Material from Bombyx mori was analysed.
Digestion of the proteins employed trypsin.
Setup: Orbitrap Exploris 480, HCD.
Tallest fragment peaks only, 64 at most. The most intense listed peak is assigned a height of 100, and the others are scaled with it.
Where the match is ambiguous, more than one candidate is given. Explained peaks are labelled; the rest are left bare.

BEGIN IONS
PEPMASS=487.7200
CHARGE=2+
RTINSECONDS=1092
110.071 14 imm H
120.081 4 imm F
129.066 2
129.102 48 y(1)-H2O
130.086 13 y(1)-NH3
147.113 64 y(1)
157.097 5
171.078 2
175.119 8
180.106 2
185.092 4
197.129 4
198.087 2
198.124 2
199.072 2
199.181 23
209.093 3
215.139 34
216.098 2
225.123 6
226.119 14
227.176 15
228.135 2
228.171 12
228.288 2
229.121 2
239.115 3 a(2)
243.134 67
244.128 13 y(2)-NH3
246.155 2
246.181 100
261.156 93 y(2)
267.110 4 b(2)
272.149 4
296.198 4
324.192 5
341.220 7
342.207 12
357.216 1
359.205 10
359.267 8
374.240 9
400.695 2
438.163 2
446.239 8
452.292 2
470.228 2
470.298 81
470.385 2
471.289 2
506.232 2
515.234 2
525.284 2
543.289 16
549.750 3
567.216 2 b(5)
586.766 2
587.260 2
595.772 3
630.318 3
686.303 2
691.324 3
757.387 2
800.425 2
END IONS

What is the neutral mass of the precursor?
Subtract 1.00728 from the m/z and multiply the result by 2: 973.425 Da.

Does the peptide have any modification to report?
No.

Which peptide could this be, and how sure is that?
1. HEADNFNK (0.95)